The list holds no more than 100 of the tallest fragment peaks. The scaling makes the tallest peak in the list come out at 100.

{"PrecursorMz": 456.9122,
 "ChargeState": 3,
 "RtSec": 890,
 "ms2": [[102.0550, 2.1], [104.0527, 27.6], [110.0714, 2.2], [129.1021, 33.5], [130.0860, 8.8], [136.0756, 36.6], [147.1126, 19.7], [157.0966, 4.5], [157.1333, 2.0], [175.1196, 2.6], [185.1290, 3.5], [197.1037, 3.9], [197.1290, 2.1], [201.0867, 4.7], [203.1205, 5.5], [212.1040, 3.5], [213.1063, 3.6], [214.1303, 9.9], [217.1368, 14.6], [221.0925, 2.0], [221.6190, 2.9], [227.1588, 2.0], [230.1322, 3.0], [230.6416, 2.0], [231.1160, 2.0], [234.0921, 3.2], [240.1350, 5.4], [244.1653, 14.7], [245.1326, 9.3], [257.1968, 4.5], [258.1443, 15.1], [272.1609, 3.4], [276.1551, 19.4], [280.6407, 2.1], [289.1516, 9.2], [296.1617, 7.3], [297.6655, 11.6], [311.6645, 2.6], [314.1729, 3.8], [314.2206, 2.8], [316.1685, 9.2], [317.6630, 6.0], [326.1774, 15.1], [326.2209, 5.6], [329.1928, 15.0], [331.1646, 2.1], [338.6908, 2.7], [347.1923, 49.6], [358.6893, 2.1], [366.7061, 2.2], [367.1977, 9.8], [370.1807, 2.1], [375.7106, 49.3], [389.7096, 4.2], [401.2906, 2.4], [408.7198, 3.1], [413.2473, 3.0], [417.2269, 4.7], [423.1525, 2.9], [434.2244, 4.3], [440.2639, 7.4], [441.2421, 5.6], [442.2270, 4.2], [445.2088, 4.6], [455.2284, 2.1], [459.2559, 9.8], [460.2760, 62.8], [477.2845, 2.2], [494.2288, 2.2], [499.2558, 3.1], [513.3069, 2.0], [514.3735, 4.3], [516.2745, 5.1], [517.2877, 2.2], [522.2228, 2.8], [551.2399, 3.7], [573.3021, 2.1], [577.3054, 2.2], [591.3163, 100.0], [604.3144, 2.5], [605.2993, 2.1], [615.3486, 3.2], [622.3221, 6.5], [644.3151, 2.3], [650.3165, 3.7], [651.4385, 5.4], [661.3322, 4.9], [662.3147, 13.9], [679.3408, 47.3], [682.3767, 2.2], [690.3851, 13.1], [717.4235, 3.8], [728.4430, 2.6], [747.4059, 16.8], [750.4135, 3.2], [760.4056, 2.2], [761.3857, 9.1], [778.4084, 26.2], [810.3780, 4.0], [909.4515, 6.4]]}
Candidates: {"KKSDYGVMLAEK": "secure, 99%"}
Modified residues: none
Chemical formula: C60H101N15O19S
Bonds covered: 9 of 11
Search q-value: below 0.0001
Species: Akkermansia muciniphila
Order not fixed by the main ion series: S3-D4
Interpreted peaks: 102.06 is immonium E; 104.05 is immonium M; 129.10 is b2^2; 130.09 is y1-17; 136.08 is immonium Y; 147.11 is y1; 157.10 is GV internal; 157.13 is LA-28 internal; 185.13 is LA internal; 201.09 is AE internal; 203.12 is VM-28 internal; 217.14 is ML-28 internal; 221.09 is YG internal; 221.62 is b4-17^2; 230.13 is b4^2; 230.64 is y4^2; 231.12 is VM internal; 245.13 is ML internal; 257.20 is b2; 258.14 is y2-18; 276.16 is y2; 296.16 is y5^2; 311.66 is b5^2; 314.17 is LAE internal; 316.17 is MLA internal; 326.22 is b3-18; 331.16 is b6-18^2; 347.19 is y3; 389.71 is b7^2; 423.15 is SDYG internal; 441.24 is b4-18; 442.23 is b4-17; 445.21 is MLAE internal; 455.23 is b8^2; 459.26 is b4; 460.28 is y4; 573.30 is y5-18; 591.32 is y5; 604.31 is b5-18; 622.32 is b5; 661.33 is b6-18; 662.31 is b6-17; 679.34 is b6; 690.39 is y6; 747.41 is y7; 750.41 is a7; 760.41 is b7-18; 761.39 is b7-17; 778.41 is b7; 909.45 is b8

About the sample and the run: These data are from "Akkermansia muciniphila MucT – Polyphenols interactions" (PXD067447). The biological material was derived from Akkermansia muciniphila ATCC BAA-835. Recorded for this sample: strain: MucT (ATCC BAA-835); material: cells; medium: basal medium; treatment: vehicle control; time: 21 h. Protease for the digest: trypsin. Recorded with HCD fragmentation (instrument: Orbitrap Exploris 480).